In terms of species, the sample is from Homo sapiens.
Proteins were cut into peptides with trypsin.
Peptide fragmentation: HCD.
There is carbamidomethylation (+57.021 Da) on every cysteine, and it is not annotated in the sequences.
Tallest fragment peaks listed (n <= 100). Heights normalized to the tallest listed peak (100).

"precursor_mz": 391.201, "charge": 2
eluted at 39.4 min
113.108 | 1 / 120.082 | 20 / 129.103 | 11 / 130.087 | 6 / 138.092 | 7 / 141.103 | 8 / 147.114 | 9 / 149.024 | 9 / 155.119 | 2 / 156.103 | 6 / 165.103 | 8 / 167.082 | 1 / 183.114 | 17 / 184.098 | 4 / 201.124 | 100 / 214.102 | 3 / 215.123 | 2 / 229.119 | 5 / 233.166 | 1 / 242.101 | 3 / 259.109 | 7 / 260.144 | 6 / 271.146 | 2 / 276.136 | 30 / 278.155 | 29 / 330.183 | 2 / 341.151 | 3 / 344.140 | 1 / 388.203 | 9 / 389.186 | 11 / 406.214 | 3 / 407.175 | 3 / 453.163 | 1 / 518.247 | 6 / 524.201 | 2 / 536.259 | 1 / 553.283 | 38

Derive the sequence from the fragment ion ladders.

Precursor at m/z 391.201 and 2+, hence neutral mass 780.387 Da.

The y ladder begins at 19.018 (water plus a proton) and is read from the C-terminus:
y1 147.114: +128.096 = K
y2 278.155: +131.041 = M
y3 406.214: +128.059 = Q
y4 553.283: +147.069 = F
Going from the last y ion to the whole peptide (MH+): 228.11 = possibly D + L/I, or E + V, or M + P

The steps fix [228.11]FQMK, where a mass stands for residues that they leave open.

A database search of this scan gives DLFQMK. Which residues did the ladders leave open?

228.11: DL, 228.111 by calculation
Peptide mass: 780.384 Da (calculated).

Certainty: good
Identified fragments:
| m/z | ion |
|---|---|
| 147.114 | y1 |
| 278.155 | y2 |
| 406.214 | y3 |
| 553.283 | y4 |
| 229.119 | b2 |
| 129.103 | y1-H2O |
| 130.087 | y1-NH3 |
| 260.144 | y2-H2O |
| 388.203 | y3-H2O |
| 389.186 | y3-NH3 |
| 536.259 | y4-NH3 |
| 201.124 | a2 |
| 276.136 | int(FQ) |
| 407.175 | int(FQM) |
| 120.082 | imm. F |